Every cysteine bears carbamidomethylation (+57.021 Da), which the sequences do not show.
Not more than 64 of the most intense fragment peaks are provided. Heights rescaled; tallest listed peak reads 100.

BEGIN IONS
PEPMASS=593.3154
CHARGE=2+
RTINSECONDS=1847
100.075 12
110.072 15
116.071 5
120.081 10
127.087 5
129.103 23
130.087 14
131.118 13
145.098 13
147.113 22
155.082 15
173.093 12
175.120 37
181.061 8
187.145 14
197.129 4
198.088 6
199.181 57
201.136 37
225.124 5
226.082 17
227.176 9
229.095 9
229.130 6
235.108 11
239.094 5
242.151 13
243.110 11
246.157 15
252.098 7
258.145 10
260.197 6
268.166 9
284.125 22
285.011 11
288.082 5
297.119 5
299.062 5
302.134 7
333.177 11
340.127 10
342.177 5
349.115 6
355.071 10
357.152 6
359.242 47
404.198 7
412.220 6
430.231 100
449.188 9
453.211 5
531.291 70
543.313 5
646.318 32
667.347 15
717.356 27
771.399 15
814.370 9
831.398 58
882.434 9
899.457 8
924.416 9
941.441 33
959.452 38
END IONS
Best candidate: LIQNADGDIAR, almost certain, 99%
Elemental formula: C49H84N16O18; Monoisotopic mass: 1184.6149 Da; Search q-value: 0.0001; From protein: ATP-dependent Clp protease ATP-binding subunit ClpX (clpX, A0AA87NLW9); Position in protein: 162-172; Order not shown by the fragments: G7-D8
Ions assigned:
y1+: 175.120
a2+: 199.181
b2+: 227.176
y2-NH3+: 229.130
int(IQ): 242.151
int(QN): 243.110
y2+: 246.157
int(DGD): 288.082
y3+: 359.242
y5+: 531.291
y6+: 646.318
y7+: 717.356
y8-NH3+: 814.370
y8+: 831.398
y9-H2O+: 941.441
y9+: 959.452
Probable co-eluting peptide: ATLQNNLPGEK/2 at m/z 592.82, with y1+ 147.113, b2+ 173.093, y3+ 333.177, y4+ 430.231, y5+ 543.313, y7+ 771.399, y8+ 899.457

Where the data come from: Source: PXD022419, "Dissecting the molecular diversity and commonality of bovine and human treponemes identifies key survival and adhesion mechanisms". Sample conditions: organism: Treponema sp. T19; material: cell pellet. Protease: trypsin. The peptides were measured on Q Exactive.